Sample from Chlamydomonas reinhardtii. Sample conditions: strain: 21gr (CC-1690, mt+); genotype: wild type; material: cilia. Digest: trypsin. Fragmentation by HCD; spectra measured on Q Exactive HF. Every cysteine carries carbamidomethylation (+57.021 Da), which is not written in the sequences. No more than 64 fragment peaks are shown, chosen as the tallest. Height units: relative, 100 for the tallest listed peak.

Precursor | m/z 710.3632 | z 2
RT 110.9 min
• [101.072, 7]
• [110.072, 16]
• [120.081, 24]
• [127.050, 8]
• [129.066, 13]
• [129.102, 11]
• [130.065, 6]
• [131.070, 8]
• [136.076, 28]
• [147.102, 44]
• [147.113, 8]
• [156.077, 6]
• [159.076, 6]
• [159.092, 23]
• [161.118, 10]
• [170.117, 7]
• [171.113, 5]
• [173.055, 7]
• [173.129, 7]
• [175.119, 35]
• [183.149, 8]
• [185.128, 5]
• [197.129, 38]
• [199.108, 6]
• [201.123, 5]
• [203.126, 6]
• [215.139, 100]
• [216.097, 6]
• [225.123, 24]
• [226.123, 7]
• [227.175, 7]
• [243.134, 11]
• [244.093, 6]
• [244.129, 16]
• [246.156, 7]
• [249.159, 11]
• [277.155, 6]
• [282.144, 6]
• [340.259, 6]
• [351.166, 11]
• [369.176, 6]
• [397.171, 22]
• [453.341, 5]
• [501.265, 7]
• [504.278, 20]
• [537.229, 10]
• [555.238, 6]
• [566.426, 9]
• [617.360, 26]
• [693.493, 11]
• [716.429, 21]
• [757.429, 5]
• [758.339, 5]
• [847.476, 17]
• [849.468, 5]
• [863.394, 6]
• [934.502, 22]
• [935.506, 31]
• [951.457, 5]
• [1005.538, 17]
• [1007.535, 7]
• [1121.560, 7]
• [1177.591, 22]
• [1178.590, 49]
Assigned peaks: y1 at 175.12, y4 at 504.28, y5 at 617.36, y6 at 716.43, y7 at 847.48, y8 at 934.50, y9 at 1005.54, y11 at 1177.59, b2 at 243.13, b2-H2O at 225.12, b3-H2O at 282.14, b4-H2O at 397.17, b6-H2O at 555.24, a2 at 215.14, internal GDA at 244.09
Best hit: EIGDASMVLSLER
Confidence: 0.99
Modifications: none | Molecular formula: C59H102N16O22S | Error: +3.0 ppm | Share of listed intensity explained: 39% | Cleavages seen: 8 of 12 | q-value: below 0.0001 | Protein match: Intraflagellar transport protein 144 (IFT144, A9XPA7) | Residues: 710-722 | Species: Chlamydomonas reinhardtii | Precursor neutral mass: 1418.712 Da | Residues whose order the peaks leave open: E1-I2, G3-D4, S10-E12